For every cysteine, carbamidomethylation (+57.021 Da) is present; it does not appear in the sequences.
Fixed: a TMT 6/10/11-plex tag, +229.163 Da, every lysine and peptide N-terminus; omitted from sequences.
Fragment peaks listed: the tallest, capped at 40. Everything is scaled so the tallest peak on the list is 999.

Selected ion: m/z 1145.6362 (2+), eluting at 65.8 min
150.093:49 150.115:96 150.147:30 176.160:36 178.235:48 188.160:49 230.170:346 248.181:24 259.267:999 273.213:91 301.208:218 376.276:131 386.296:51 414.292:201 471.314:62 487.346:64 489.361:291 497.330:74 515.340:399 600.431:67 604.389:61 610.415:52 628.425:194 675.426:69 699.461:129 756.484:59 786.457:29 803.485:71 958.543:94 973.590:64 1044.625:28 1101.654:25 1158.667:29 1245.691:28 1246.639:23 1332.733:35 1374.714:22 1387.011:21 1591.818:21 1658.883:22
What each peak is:
376.276,y1 +K
489.361,y2 +L
604.389,y3 +D
675.426,y4 +A
803.485,y5 +Q
973.590,y7 +GI
1044.625,y8 +A
1101.654,y9 +G
1158.667,y10 +G
1332.733,y12 +SS
1591.818,y15 +GSD
301.208,b1 +A
414.292,b2 +L
515.340,b3 +T
628.425,b4 +I
699.461,b5 +A
756.484,b6 +G
958.543,b8 +SD
1246.639,b12
1374.714,b14 +AG
786.457,y5-NH3
497.330,b3-H2O
610.415,b4-H2O
273.213,a1
386.296,a2
487.346,a3
600.431,a4
230.170,tag ion
Sequence: ALTIAGSDSSGGAGIQADLK (99%)
Formula: C92[13C]8H170N24[15N]2O34 | Calculated monoisotopic mass: 2289.2582 Da | Matched intensity: 67% | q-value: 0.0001 | Organism: Bacillus subtilis | Precursor neutral mass: 2289.258 Da | Residues the ladder does not order: S7-D8

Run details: The biological material was derived from Bacillus subtilis PY79. Sample conditions: strain: PY79; material: mature spores; extract: high pH reversed-phase peptide fraction; fraction: 4. Digestion protease: trypsin. The measurements were made on Orbitrap Fusion.